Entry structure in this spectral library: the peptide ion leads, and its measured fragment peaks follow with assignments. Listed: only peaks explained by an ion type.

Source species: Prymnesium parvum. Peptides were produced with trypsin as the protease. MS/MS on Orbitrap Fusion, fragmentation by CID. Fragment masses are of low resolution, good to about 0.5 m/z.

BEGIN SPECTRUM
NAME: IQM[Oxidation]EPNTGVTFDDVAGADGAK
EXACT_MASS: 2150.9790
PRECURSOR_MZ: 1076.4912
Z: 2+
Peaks
390.34 | 109 "y4" / 461.27 | 98 "y5" / 518.16 | 475 "y6 or b4" / 589.51 | 463 "y7"
688.33 | 213 "y8" / 803.47 | 441 "y9" / 812.23 | 135 "b7-H2O" / 870.55 | 97 "b8-NH3"
969.33 | 213 "b9-NH3" / 986.62 | 270 "b9" / 1065.37 | 179 "y11" / 1066.51 | 102 "y11 isotope"
1166.54 | 999 "y12" / 1167.54 | 427 "y12 isotope" / 1322.62 | 504 "y14" / 1537.83 | 112 "y16"
1634.75 | 789 "y17" / 1635.61 | 474 "y17 isotope"
END SPECTRUM
ID confidence: 99%

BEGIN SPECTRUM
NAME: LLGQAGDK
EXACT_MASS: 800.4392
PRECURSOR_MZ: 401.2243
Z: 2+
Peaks
199.22 | 391 "a2" / 227.22 | 314 "b2" / 319.21 | 16 "y3" / 384.22 | 47 "a4"
390.31 | 25 "y4" / 392.22 | 84 "precursor-H2O++" / 575.27 | 999 "y6" / 688.40 | 69 "y7"
END SPECTRUM
ID confidence: 99%

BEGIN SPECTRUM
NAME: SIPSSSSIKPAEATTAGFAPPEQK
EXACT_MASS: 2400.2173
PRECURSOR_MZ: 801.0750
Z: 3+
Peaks
541.31 | 25 "b6-H2O" / 559.41 | 31 "b6" / 598.34 | 999 "y5" / 669.36 | 159 "y6"
759.37 | 41 "b8" / 873.50 | 160 "y8" / 893.38 | 146 "b19-H2O++" / 902.42 | 303 "b19++"
944.57 | 30 "y9" / 1045.66 | 45 "y10" / 1101.07 | 37 "y22++"
END SPECTRUM
ID confidence: 99%